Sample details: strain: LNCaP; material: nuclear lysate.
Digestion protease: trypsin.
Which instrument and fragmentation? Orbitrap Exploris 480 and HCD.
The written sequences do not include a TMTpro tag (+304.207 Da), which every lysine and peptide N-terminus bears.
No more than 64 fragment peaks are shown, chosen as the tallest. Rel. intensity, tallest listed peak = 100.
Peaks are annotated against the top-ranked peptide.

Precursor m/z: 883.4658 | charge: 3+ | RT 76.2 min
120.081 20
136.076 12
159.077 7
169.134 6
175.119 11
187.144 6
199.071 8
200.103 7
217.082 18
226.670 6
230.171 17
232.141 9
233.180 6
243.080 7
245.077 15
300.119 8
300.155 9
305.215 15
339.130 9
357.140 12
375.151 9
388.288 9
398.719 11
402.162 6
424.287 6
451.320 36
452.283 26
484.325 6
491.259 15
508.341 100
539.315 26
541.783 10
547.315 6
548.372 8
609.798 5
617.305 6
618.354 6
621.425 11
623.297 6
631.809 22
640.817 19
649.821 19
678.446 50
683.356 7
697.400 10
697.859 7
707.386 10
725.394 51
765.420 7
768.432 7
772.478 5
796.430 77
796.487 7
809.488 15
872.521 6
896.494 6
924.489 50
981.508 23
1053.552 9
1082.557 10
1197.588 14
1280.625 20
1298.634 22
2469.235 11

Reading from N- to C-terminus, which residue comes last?
Lysine (K)

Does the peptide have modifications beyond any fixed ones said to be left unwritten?
No, none.

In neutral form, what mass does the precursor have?
2647.376 Da, which is the difference m/z − 1.00728 multiplied by 3.

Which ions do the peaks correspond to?
| m/z | ion |
|---|---|
| 451.32 | y1 |
| 508.34 | y2 |
| 621.43 | y3 |
| 678.45 | y4 |
| 809.49 | y5 |
| 1053.55 | y7 |
| 452.28 | b1 |
| 539.32 | b2 |
| 725.39 | b3 |
| 796.43 | b4 |
| 924.49 | b5 |
| 981.51 | b6 |
| 1082.56 | b7 |
| 1197.59 | b8 |
| 1298.63 | b9 |
| 707.39 | b3-H2O |
| 1280.63 | b9-H2O |
| 424.29 | a1 |
| 697.40 | a3 |
| 768.43 | a4 |
| 896.49 | a5 |
| 159.08 | internal GT |
| 199.07 | internal TD-H2O |
| 200.10 | internal AQ |
| 217.08 | internal TD |
| 245.08 | internal DE |
| 300.16 | internal LAD |
| 375.15 | internal GTDT |
| 402.16 | internal QGTD |
| 120.08 | Imm-F |
| 305.22 | tag ion |

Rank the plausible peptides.
1. FSWAQGTDTILADEMGLGK (confidence 0.99)

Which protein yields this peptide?
Chromodomain-helicase-DNA-binding protein 5 (CHD5, Q8TDI0), residues 713 to 731 (shared; other genes: 2).

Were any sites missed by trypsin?
There are none.

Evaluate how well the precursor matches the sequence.
theoretical_mz=883.4677; error=-2.2 ppm.

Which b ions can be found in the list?
b1, b2, b3, b4, b5, b6, b7, b8 and b9.